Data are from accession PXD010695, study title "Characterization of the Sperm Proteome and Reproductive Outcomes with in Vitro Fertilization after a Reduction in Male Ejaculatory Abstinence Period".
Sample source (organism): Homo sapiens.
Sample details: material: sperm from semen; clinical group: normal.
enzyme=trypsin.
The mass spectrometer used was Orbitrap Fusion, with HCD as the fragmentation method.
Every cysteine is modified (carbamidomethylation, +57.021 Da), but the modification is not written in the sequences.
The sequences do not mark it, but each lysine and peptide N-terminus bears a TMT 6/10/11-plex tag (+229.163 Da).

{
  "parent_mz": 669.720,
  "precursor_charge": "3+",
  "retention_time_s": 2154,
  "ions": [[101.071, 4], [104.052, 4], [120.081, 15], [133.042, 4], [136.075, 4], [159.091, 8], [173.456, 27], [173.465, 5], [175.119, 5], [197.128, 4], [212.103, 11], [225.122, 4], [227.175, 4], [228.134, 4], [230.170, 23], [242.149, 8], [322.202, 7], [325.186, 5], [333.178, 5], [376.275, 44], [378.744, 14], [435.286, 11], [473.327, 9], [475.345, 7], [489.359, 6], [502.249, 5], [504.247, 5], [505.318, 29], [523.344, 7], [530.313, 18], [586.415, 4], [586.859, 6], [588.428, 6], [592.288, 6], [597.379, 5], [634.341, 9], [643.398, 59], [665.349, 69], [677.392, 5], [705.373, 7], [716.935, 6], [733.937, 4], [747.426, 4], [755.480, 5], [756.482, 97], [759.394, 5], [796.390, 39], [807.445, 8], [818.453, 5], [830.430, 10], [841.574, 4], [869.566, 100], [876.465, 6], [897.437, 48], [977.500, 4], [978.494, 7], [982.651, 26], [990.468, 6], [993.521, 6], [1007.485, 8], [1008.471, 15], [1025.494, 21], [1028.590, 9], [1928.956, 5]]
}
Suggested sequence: NSVLLLIQTMCEK - very high
PTMs: only the fixed ones; Elemental formula: C82[13C]8H157N19[15N]2O25S2; Monoisotopic mass: 2006.1310 Da; Explained intensity: 68%; Bonds covered: 10 of 12; Source protein: Maestro heat-like repeat-containing protein family member 2B (MROH2B, Q7Z745); Observed mass: 2006.138 Da; Residues the ladder does not order: N1-V3
Annotation: 376.275 y(1)+ +K; 505.318 y(2)+ +E; 665.349 y(3)+ +C; 333.178 y(3)++; 796.390 y(4)+ +M; 897.437 y(5)+ +T; 1025.494 y(6)+ +Q; 530.313 b(3)+ +NSV; 643.398 b(4)+ +L; 756.482 b(5)+ +L; 869.566 b(6)+ +L; 982.651 b(7)+ +I; 1007.485 y(6)-H2O+; 1008.471 y(6)-NH3+; 504.247 y(6)-H2O++; 841.574 a(6)+; 227.175 LL internal; 242.149 IQ internal; 101.071 Imm-Q; 104.052 Imm-M; 133.042 Imm-C(cam); 230.170 cleaved tag